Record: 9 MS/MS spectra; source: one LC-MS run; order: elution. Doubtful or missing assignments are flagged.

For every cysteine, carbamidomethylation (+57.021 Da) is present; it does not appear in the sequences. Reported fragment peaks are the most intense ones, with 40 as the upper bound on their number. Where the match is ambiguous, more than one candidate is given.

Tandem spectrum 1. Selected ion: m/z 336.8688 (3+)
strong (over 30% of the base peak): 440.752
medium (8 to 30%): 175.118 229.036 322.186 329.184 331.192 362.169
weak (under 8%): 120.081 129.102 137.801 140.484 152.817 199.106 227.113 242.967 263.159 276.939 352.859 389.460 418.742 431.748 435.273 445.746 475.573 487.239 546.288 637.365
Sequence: KSRTTLFR
Confidence in the match: 0.95
Mods: none
Molecular formula: C44H77N15O12
Calculated monoisotopic mass: 1007.5876 Da
Explained intensity: 59%
Bonds covered: 5 of 7
Identified fragments: 440.752 y(7)^2, 331.192 precursor-17^3, 175.118 y(1), 322.186 y(2), 637.365 y(5), 435.273 y(3), 120.081 Imm-F, 431.748 y(7)-18^2, 199.106 b(2)-17

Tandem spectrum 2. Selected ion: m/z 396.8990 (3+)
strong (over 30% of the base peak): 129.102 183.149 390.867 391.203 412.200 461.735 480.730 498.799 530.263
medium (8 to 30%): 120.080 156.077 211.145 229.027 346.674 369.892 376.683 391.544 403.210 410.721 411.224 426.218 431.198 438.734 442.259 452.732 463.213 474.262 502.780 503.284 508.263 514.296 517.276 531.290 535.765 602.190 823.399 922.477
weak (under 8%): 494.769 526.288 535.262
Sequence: none found

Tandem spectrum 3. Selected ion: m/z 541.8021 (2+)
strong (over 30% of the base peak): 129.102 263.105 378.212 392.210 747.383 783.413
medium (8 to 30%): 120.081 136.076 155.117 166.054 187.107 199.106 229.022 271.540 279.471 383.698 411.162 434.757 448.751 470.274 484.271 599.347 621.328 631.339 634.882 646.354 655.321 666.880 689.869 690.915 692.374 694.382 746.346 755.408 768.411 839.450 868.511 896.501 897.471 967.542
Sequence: KFLQEHLAP
Confidence in the match: 0.80
Identified fragments: 783.413 b(6), 392.210 b(6)^2, 187.107 y(2), 448.751 b(7)^2, 120.081 Imm-F, 967.542 b(8), 484.271 b(8)^2, 646.354 b(5), 383.698 b(6)-17^2, 896.501 b(7)

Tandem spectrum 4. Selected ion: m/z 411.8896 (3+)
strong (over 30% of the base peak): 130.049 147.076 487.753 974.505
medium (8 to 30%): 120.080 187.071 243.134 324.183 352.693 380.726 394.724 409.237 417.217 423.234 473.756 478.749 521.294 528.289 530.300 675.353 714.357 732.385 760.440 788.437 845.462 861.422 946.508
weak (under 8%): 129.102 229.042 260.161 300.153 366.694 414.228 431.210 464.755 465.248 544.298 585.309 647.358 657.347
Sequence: KRNEFLGELQ
Confidence in the match: 0.98
Mods: none
Molecular formula: C54H88N16O17
Calculated monoisotopic mass: 1232.6513 Da
Explained intensity: 70%
Bonds covered: 6 of 9
Identified fragments: 130.049 y(1)-17, 147.076 y(1), 974.505 b(8), 487.753 b(8)^2, 120.080 Imm-F, 845.462 b(7), 675.353 b(5), 788.437 b(6), 946.508 a(8), 760.440 a(6), 394.724 b(6)^2, 187.071 int GE, 423.234 b(7)^2, 478.749 b(8)-18^2, 528.289 b(4), 243.134 y(2)-17, 544.298 b(9)^2, 260.161 y(2), 300.153 int LGE, 414.228 b(7)-18^2, 657.347 b(5)-18, 647.358 a(5)

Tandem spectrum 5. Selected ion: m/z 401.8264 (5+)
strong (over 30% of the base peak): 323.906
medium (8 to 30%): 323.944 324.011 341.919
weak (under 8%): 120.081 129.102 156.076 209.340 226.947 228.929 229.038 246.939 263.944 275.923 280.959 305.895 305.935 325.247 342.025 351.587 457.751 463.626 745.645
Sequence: unassigned

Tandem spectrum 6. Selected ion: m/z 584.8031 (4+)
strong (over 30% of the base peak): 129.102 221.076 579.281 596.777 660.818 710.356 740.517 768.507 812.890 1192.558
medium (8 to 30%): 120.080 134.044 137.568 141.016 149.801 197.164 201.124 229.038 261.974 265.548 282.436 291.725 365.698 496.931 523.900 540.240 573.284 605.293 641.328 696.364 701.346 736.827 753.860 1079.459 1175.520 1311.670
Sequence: unassigned

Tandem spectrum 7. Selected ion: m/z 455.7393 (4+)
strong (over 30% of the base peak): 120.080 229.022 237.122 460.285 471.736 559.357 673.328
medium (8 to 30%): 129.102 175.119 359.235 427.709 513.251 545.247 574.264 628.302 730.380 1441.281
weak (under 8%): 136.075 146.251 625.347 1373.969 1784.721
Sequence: no peptide assigned

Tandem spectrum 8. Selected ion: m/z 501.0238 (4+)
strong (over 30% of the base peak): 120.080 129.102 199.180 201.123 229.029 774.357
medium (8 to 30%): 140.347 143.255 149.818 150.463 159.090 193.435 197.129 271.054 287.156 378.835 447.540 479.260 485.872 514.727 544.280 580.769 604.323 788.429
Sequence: no confident match

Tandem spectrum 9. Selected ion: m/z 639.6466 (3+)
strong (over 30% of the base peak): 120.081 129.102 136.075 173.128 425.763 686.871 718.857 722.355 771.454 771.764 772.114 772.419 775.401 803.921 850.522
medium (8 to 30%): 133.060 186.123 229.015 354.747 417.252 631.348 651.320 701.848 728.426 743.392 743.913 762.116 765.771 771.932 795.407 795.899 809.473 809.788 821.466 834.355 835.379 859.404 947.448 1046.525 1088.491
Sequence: not identified

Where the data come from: Sample species: Homo sapiens. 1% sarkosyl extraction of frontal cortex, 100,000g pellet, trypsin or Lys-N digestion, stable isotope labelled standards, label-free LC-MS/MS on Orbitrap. Experimental condition: material: frontal cortex; clinical group: Alzheimer's disease. Digestion enzyme: Lys-N. Spectra from Orbitrap Eclipse, fragmentation method HCD.